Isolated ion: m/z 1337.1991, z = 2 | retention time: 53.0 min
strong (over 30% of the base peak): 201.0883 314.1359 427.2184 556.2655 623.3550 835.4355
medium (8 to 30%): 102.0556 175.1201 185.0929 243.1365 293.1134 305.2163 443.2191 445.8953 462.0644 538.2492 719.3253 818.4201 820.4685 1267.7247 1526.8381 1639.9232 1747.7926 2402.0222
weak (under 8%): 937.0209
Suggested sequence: [Acetyl]-AAELEYESVLC[Carbamidomethyl]VK[TMTpro]PDVSVYR, 99%
Monoisotopic mass: 2672.3692 Da | Error: +5.4 ppm | Bond coverage: 11 of 19 | Residues whose order the peaks leave open: A1-A2, E7-V9, C11-V12, P14-D15, V16-Y19
Peak assignments:
102.0556  immonium E
175.1201  y1
185.0929  b2
201.0883  AE internal
243.1365  EL internal
293.1134  EY internal
305.2163  whole tag
314.1359  b3
427.2184  b4
443.2191  AELE internal
538.2492  b5-H2O
556.2655  b5
623.3550  y5
719.3253  b6
820.4685  y11++
835.4355  y7
1267.7247  y8
1526.8381  y10
1639.9232  y11

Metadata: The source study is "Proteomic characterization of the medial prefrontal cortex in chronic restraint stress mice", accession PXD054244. The sample originates from Mus musculus. Recorded for this sample: material: medial prefrontal cortex. The protease used was trypsin. Acquisition was done on Orbitrap Fusion Lumos.